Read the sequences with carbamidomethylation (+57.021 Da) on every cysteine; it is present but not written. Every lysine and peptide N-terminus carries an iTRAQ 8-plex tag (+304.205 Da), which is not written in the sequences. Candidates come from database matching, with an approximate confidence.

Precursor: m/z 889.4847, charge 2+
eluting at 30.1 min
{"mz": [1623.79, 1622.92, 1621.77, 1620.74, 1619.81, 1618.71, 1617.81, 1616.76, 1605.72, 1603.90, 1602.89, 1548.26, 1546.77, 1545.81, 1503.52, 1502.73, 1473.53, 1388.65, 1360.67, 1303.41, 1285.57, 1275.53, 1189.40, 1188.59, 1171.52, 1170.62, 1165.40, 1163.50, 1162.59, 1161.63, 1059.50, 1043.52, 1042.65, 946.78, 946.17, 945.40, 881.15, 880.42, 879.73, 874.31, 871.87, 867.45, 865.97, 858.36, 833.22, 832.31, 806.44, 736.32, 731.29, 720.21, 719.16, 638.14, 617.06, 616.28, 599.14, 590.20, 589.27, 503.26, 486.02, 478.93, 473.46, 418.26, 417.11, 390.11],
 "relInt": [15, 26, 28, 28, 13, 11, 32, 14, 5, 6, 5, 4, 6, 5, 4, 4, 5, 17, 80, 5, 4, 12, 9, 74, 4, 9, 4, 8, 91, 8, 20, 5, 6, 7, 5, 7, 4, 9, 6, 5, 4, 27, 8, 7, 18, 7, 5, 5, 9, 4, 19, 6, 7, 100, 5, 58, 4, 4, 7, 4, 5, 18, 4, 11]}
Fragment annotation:
y4	503.26
y5	616.28
y6	731.29
y7	832.31
y8	945.40
y8++	473.46
y9	1059.50
y10	1188.59
y11	1303.41
y12	1360.67
b1	418.26
b3	590.20
b4	719.16
b5	833.22
b8	1162.59
b9	1275.53
b10	1388.65
b11	1502.73
b12	1603.90
y5-NH3	599.14
y10-H2O	1170.62
y11-H2O	1285.57
y3 or a1	390.11
prec-H2O++	880.42
b4 isotope	720.21
b8 isotope	1163.50
y10 isotope	1189.40
Peptide: IGDENLTDIINTR 99%
Mods: only the fixed ones | Elemental formula: C68[13C]7H128N21[15N]O27 | Share of listed intensity explained: 64% | Bonds covered: 12 of 12 | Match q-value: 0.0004 | Source protein: Glycerol-3-phosphate dehydrogenase [NAD(+)] 2, mitochondrial (GPD2, P41911) | Residues: 126-138 | Residues the ladder does not order: none

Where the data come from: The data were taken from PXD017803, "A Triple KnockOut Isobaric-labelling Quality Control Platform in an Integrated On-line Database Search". Taxon: Saccharomyces cerevisiae. Protease: trypsin. For these spectra the fragmentation method was CID. Fragments were measured at unit resolution, so match them within 0.5 m/z.